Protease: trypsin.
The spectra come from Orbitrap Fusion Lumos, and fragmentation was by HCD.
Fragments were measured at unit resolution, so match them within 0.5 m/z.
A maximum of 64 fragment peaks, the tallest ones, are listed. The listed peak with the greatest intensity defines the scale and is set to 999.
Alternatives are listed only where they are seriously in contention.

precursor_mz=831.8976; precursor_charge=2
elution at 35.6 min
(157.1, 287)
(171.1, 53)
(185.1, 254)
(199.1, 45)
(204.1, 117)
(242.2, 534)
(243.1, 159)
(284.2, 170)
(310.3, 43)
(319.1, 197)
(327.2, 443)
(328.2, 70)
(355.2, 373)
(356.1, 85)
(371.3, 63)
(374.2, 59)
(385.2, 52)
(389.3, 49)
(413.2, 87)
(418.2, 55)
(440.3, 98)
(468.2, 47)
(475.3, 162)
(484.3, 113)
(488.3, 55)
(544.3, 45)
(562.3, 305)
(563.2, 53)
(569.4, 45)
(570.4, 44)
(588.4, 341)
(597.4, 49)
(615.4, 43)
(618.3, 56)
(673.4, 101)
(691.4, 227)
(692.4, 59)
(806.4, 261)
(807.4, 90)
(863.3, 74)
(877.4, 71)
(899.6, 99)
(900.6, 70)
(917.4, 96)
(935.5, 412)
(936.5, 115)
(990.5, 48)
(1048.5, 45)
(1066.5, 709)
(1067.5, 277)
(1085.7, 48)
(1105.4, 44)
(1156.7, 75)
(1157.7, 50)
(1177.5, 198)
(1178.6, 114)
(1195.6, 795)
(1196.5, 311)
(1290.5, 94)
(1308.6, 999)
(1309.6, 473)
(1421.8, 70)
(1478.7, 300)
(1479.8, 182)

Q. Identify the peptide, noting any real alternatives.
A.
1. AIGILEMEDESGVDGK [0.99]

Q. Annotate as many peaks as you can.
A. 157.1 a2, 185.1 b2, 204.1 y2, 242.2 b3, 319.1 y3, 327.2 a4, 355.2 b4, 356.1 b4 isotope, 418.2 y4, 440.3 a5, 475.3 y5, 544.3 y6-H2O, 562.3 y6, 563.2 y6 isotope, 569.4 a6, 597.4 b6, 673.4 y7-H2O, 691.4 y7, 692.4 y7 isotope, 806.4 y8, 807.4 y8 isotope, 917.4 y9-H2O, 935.5 y9, 936.5 y9 isotope, 1048.5 y10-H2O, 1066.5 y10, 1067.5 y10 isotope, 1177.5 y11-H2O, 1178.6 y11-H2O isotope, 1195.6 y11, 1196.5 y11 isotope, 1290.5 y12-H2O, 1308.6 y12, 1309.6 y12 isotope, 1421.8 y13, 1478.7 y14, 1479.8 y14 isotope

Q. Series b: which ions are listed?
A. b2, b3, b4 and b6.

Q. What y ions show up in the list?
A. y2, y3, y4, y5, y6, y7, y8, y9, y10, y11, y12, y13 and y14.